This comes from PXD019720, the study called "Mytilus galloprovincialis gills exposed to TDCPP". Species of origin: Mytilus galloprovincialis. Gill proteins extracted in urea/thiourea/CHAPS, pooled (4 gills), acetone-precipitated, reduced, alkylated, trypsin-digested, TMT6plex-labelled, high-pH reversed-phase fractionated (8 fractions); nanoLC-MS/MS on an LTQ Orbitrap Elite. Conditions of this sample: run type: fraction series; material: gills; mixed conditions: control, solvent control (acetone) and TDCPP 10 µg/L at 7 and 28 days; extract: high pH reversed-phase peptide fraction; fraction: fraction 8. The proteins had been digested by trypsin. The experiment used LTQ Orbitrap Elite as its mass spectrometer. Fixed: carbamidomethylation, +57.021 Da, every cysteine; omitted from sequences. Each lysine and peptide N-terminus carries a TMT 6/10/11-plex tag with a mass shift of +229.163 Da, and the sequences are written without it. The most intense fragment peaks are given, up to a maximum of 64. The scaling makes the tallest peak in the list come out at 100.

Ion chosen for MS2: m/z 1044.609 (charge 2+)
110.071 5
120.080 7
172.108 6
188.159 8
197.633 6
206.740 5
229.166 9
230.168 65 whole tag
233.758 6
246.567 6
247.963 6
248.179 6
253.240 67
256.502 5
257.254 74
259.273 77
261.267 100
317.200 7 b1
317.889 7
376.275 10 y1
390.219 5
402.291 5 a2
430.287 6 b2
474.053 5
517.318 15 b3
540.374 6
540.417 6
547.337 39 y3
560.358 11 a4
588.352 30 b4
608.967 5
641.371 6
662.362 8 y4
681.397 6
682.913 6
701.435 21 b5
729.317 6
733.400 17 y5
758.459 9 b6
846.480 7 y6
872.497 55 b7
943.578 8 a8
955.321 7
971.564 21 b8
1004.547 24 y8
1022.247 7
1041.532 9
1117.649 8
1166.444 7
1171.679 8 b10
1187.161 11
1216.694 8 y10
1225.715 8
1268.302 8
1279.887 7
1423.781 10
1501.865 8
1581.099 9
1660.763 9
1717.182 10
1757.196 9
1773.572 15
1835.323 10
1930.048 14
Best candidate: SLSALGNVISALADGNK
Certainty: 0.99
Not ruled out: -
Matched intensity: 38%; Bond coverage: 15 of 16; Source protein: Kinesin-like protein (MGAL_10B045046, A0A8B6GL53); Location: 267-283; Neutral mass: 2087.203 Da